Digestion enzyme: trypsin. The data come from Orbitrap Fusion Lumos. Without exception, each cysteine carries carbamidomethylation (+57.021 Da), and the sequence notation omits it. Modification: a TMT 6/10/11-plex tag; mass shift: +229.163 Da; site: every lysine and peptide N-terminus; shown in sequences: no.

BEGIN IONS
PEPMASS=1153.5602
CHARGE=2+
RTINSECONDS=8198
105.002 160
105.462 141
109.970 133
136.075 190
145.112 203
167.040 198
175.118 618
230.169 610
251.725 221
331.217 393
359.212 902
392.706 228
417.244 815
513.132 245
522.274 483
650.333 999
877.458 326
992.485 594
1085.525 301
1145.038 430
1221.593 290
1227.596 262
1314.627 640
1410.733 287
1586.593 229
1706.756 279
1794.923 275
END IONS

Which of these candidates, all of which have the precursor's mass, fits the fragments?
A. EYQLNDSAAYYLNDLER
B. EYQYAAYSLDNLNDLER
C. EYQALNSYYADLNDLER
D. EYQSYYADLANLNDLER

A
Matching the b and y ions to the spectrum gives 11 for A, 5 for B, 5 for C and 5 for D.

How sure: very strong
Identified fragments: [(136.075, "imm Y"), (175.118, "y1"), (230.169, "whole tag"), (331.217, "a1"), (359.212, "b1"), (417.244, "y3"), (522.274, "b2"), (650.333, "b3"), (877.458, "b5"), (992.485, "b6"), (1085.525, "y8"), (1145.038, "parent-NH3 2+"), (1221.593, "b9"), (1227.596, "y10"), (1314.627, "y11")]